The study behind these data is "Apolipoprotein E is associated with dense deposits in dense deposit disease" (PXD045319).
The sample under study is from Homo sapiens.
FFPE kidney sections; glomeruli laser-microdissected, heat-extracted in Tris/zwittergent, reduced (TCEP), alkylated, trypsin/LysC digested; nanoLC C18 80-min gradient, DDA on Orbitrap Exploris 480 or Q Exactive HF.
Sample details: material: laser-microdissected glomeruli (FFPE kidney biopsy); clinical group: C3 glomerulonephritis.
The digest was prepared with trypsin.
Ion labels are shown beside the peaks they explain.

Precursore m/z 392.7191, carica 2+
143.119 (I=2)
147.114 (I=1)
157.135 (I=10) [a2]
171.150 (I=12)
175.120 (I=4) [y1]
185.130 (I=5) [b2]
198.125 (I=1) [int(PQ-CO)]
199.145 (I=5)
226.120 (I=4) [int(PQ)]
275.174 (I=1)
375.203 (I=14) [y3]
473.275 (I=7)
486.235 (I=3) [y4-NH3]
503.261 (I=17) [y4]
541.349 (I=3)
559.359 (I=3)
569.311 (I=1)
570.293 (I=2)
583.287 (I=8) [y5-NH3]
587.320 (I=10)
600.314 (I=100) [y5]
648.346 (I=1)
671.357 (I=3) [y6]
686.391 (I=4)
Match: LAPQAER
Confidence: very high, 99%
Modified residues: none | Monoisotopic mass: 783.4239 Da | Intensity explained: 76% | Backbone bonds with an ion: 5 of 6 | Protein: Inhibin beta E chain (INHBE, P58166) | Residues: 34-40 | Protein's organism: Homo sapiens | Residues the ladder does not order: A5-E6